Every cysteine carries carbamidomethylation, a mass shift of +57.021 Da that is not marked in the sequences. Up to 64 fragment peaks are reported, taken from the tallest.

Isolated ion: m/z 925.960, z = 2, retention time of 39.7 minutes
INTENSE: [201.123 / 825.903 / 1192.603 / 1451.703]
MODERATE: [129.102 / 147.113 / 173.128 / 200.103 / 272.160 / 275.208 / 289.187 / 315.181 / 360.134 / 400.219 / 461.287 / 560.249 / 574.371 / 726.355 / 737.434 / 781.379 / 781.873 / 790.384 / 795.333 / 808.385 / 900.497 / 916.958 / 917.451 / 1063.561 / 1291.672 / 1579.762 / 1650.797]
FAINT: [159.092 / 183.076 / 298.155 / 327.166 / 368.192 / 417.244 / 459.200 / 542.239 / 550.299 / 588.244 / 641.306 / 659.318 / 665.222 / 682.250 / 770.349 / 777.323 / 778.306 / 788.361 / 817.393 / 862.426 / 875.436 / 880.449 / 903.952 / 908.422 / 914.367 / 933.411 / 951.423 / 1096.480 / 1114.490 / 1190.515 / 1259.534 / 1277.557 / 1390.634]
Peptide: TVAQCVEYYYIWKK - confident, 99%
Modified residues: only the fixed ones; Calculated monoisotopic mass: 1849.9073 Da; Matched intensity: 90%
Assignments: {"y1": 147.113, "y2": 275.208, "y3": 461.287, "y4": 574.371, "y5": 737.434, "y6": 900.497, "y7": 1063.561, "y8": 1192.603, "y9": 1291.672, "y10": 1451.703, "y10^2": 726.355, "y11": 1579.762, "y11^2": 790.384, "y12": 1650.797, "y12^2": 825.903, "y13^2": 875.436, "b2": 201.123, "b3": 272.160, "b4": 400.219, "b5": 560.249, "b6": 659.318, "b7": 788.361, "b8": 951.423, "b9": 1114.490, "b10": 1277.557, "b11": 1390.634, "y1-H2O": 129.102, "y11-H2O^2": 781.379, "y11-NH3^2": 781.873, "y12-NH3^2": 817.393, "b5-H2O": 542.239, "b6-H2O": 641.306, "b7-H2O": 770.349, "b8-H2O": 933.411, "b9-H2O": 1096.480, "b10-H2O": 1259.534, "a2": 173.128, "prec-H2O^2": 916.958, "prec-NH3^2": 917.451, "internal AQ": 200.103, "internal WK": 315.181, "internal AQC": 360.134, "internal VAQC": 459.200, "imm(W)": 159.092}

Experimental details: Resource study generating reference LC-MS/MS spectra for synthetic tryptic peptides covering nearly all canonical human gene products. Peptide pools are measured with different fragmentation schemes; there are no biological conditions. Sample conditions: run type: standard. Precursor fragmentation: HCD. The peptides are synthetic standards.